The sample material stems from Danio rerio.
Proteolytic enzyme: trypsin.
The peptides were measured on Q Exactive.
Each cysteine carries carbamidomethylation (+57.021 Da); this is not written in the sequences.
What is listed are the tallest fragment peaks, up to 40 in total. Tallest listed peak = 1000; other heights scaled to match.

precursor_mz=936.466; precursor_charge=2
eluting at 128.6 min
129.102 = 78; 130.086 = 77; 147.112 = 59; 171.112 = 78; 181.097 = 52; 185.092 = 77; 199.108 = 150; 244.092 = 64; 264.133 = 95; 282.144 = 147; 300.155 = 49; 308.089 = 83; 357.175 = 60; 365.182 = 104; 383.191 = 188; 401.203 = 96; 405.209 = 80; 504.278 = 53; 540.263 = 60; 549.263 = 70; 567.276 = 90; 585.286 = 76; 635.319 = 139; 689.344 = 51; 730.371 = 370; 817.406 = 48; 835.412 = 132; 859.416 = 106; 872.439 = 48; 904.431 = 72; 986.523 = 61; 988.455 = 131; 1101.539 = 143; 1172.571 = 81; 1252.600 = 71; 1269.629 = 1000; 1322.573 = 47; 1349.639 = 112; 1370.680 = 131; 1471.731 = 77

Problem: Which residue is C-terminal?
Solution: Lysine (K)

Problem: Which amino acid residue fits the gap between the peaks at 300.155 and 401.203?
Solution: The interval measures 101.048 and matches threonine (T), residue mass 101.048.

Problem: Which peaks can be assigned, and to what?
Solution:
  129.102 y1-H2O
  130.086 y1-NH3
  147.112 y1
  171.112 int(TP-CO)
  181.097 int(TP-H2O)
  185.092 b2-H2O
  199.108 int(TP)
  282.144 b3-H2O
  300.155 b3
  383.191 b4-H2O
  401.203 b4
  405.209 y4
  504.278 y5
  540.263 int(PALEE)
  585.286 b6-H2O
  635.319 y12++
  730.371 y7
  835.412 y16++
  859.416 y8
  988.455 y9
  1101.539 y10
  1172.571 y11
  1252.600 y12-NH3
  1269.629 y12
  1370.680 y13
  1471.731 y14

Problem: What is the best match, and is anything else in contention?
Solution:
1. TTPTTTPALEEPEVNGSK, 99%